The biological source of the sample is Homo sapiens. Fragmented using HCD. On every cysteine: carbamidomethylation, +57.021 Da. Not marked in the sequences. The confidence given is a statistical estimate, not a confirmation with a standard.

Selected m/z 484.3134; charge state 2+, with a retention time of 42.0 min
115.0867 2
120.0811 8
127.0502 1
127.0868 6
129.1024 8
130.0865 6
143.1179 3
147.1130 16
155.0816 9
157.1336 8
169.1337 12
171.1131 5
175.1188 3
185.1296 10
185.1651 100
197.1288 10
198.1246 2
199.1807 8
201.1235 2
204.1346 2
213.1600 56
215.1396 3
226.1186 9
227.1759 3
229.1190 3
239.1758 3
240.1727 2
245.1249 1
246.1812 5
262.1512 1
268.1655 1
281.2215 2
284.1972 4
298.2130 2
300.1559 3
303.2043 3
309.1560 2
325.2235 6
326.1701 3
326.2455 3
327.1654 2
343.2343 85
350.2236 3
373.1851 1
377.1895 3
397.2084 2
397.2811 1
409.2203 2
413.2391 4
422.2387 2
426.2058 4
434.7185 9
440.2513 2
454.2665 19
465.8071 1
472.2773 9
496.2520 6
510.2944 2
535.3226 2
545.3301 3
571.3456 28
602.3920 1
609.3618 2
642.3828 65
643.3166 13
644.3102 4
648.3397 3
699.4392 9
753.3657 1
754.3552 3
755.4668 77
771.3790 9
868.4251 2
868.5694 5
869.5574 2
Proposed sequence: VLIAVEPVK (confidence 99%)
Mods: none
Bonds covered: 7 of 8
Protein: N-acetylgalactosamine kinase (GALK2, Q01415)
Species: Homo sapiens
Stretches of unproven order: V1-L2
Fragment assignments: a2 at 185.1651, y3 at 343.2343, y7 at 755.4668, y6 at 642.3828, b2 at 213.1600, y5 at 571.3456, y4-H2O at 454.2665, y1 at 147.1130, int. PV-CO at 169.1337, int. IA at 185.1296, int. PV at 197.1288, y4 at 472.2773, y1-H2O at 129.1024, int. LI-CO at 199.1807, int. IA-CO at 157.1336, y1-NH3 at 130.0865, y3-H2O at 325.2235, y2 at 246.1812, int. AV at 171.1131, int. IAV at 284.1972, int. IAVE at 413.2391, int. LI at 227.1759, int. VE at 229.1190, int. AVE at 300.1559, b3 at 326.2455, int. VEP at 326.1701, int. AV-CO at 143.1179, int. AVEP at 397.2084, int. LIA at 298.2130, int. VE-CO at 201.1235, b4 at 397.2811